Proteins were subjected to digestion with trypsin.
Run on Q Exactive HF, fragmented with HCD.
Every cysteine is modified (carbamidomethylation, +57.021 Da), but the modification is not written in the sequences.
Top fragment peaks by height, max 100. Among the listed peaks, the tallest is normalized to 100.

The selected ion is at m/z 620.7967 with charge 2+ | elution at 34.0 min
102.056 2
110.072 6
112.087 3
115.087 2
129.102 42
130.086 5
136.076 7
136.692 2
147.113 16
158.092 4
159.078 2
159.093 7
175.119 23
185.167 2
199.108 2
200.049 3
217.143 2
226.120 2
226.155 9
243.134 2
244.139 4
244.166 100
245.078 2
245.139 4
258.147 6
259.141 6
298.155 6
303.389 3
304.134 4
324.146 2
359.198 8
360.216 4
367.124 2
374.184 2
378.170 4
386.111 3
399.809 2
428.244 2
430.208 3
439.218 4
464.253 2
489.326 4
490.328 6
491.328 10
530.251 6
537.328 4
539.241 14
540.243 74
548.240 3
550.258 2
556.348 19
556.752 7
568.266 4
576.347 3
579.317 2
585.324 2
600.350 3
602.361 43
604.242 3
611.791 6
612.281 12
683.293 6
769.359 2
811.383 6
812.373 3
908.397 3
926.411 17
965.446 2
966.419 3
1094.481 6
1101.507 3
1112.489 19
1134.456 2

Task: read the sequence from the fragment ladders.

The precursor, m/z 620.7967 with charge state 2+, has neutral mass 1239.579 Da.

From a start of water plus a proton (19.018), the y ions read from the C-terminal end:
y1 147.113: +128.095 = K
y3 439.218: +292.105 = possibly E + Y (order not shown)
y4 568.266: +129.048 = E
y5 683.293: +115.027 = D
y6 811.383: +128.090 = K
y7 926.411: +115.028 = D
y8 1112.489: +186.078 = W
Intact peptide (MH+) less the final y ion: 128.10 = K

We read the b series from the N-terminus, starting from a proton (1.007):
b? 430.208: +429.201 = an unassigned stretch
b? 965.446: +535.238 = an unassigned stretch
b? 1094.481: +129.035 = E
Last b -> MH+ - H2O (whole peptide): 128.09 = K

The complement of y 439.218 lies 163.07 from b 965.446: Y

Match: KWDKDEYEK, calculated mass 1239.577 Da.

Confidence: 99%
Matched peaks: 102.056 -> E immonium | 129.102 -> y1-H2O | 130.086 -> y1-NH3 | 136.076 -> Y immonium | 147.113 -> y1 | 159.093 -> W immonium | 258.147 -> y2-H2O | 298.155 -> b2-NH3 | 430.208 -> b3 | 439.218 -> y3 | 548.240 -> y8-NH3++ | 550.258 -> y4-H2O | 556.752 -> y8++ | 568.266 -> y4 | 611.791 -> precursor-H2O++ | 612.281 -> precursor-NH3++ | 683.293 -> y5 | 811.383 -> y6 | 908.397 -> y7-H2O | 926.411 -> y7 | 965.446 -> b7 | 1094.481 -> b8 | 1112.489 -> y8